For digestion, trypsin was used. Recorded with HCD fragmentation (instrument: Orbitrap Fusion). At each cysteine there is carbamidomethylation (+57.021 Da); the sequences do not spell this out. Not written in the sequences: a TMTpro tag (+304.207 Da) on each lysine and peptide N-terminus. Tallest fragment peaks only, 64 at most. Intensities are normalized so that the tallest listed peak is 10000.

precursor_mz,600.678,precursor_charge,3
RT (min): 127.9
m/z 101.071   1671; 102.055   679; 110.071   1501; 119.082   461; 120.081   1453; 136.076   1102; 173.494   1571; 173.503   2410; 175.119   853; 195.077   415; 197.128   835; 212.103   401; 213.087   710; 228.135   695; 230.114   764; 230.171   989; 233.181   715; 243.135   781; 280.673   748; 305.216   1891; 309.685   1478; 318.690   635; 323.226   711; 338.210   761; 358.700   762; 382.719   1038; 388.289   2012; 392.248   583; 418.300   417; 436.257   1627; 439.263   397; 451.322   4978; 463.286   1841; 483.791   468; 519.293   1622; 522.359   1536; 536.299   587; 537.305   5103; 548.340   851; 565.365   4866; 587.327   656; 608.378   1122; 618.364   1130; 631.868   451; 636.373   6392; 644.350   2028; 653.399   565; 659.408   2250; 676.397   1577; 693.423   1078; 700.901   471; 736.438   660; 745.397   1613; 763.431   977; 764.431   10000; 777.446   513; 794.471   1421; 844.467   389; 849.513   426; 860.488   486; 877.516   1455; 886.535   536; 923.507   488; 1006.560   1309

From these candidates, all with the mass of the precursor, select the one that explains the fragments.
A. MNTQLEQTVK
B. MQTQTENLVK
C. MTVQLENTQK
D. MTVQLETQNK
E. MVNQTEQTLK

(D)
Count the b and y ions that match: 2 for A, 2 for B, 9 for C, 11 for D and 2 for E.

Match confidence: almost certain, 99%
Peak labels: 101.071: imm. Q, 102.055: imm. E, 212.103: int(TQ-H2O), 228.135: int(VQ), 230.114: int(TQ), 243.135: int(LE), 305.216: whole tag, 436.257: b1+, 451.322: y1+, 519.293: b2-H2O+, 537.305: b2+, 548.340: y2-NH3+, 565.365: y2+, 608.378: a3+, 618.364: b3-H2O+, 636.373: b3+, 676.397: y3-NH3+, 693.423: y3+, 736.438: a4+, 764.431: b4+, 777.446: y4-NH3+, 794.471: y4+, 860.488: b5-NH3+, 877.516: b5+, 923.507: y5+, 1006.560: b6+